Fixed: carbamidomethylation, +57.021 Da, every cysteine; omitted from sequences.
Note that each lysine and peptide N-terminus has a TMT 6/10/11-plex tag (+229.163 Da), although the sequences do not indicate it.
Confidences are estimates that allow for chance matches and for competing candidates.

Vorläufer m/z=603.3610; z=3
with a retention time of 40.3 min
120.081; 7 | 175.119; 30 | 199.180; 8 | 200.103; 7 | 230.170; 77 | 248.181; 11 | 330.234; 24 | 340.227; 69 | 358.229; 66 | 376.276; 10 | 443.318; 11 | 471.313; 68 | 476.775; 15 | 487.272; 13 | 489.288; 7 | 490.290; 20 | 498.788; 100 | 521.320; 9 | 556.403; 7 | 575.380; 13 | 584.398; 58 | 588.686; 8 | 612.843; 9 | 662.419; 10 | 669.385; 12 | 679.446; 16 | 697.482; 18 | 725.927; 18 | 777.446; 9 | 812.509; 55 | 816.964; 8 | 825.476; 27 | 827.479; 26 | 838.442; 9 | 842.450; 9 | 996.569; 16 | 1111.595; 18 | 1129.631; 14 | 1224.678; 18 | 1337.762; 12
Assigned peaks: 175.119 -> y1; 679.446 -> y3; 340.227 -> y3++; 996.569 -> y6; 498.788 -> y6++; 1111.595 -> y7; 1224.678 -> y8; 612.843 -> y8++; 1337.762 -> y9; 669.385 -> y9++; 725.927 -> y10++; 358.229 -> b1; 471.313 -> b2; 584.398 -> b3; 697.482 -> b4; 812.509 -> b5; 1129.631 -> b8; 662.419 -> y3-NH3; 777.446 -> y4-NH3; 330.234 -> a1; 443.318 -> a2; 556.403 -> a3; 120.081 -> Imm-F; 230.170 -> tag ion
Proposed sequence: QLLLDTTDKFR
Estimated confidence: firm
Chemical formula: C76[13C]8H140N18[15N]2O23
Monoisotopic mass: 1807.0609 Da
Precursor mass error: +0.1 ppm
Explained intensity: 79%
Bond coverage: 7 of 10
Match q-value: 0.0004
Source protein: Spectrin beta chain, non-erythrocytic 2 (Sptbn2, Q9QWN8)
Residues: 1901-1911
Protein's organism: Rattus norvegicus
Neutral mass: 1807.061 Da

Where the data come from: Species of origin: Rattus norvegicus. Experimental condition: material: whole brain. Proteolytic enzyme: trypsin. Instrument: Orbitrap Fusion; fragmentation: HCD.